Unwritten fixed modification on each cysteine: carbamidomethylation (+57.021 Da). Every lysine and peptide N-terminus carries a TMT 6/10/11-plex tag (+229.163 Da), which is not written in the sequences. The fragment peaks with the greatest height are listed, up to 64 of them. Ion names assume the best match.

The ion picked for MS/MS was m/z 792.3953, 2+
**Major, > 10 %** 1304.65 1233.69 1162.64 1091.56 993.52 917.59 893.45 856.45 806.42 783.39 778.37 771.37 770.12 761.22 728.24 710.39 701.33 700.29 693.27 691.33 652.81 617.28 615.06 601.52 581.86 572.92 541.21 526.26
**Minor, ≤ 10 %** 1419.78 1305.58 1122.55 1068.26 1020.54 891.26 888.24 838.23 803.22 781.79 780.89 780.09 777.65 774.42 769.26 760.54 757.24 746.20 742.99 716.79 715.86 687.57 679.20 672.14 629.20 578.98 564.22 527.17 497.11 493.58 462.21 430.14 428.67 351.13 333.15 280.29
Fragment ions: 280.29 is y2; 333.15 is y3-H2O; 351.13 is y3; 564.22 is b3; 691.33 is y7; 693.27 is b4; 778.37 is y8; 783.39 is p-H2O 2+; 806.42 is b5; 893.45 is b6; 1020.54 is y10; 1091.56 is b8; 1162.64 is b9; 1233.69 is b10; 1304.65 is b11; 1305.58 is b11 M+1
Sequences that fit: {"NGYELSPTAAANF": "99%"}
Modifications: only the fixed ones | Mass error: -4.4 ppm | Cleavages seen: 8 of 12 | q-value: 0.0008 | Source protein: Proteasome subunit beta type-2 (Psmb2, P40307) | Residues: 71-83 | Species: Rattus norvegicus | Neutral mass: 1582.776 Da

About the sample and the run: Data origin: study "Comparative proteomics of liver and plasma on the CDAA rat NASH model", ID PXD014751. Source organism: Rattus norvegicus. Recorded for this sample: strain: Han Wistar (RjHan:WI); time: 12 weeks on diet; diet: CDAA and CSAA animals mixed in one TMT plex. Digestion was done with trypsin. Tandem mass spectra were obtained on Orbitrap Fusion Lumos by means of CID fragmentation. MS2 resolution: low (0.5 m/z tolerance).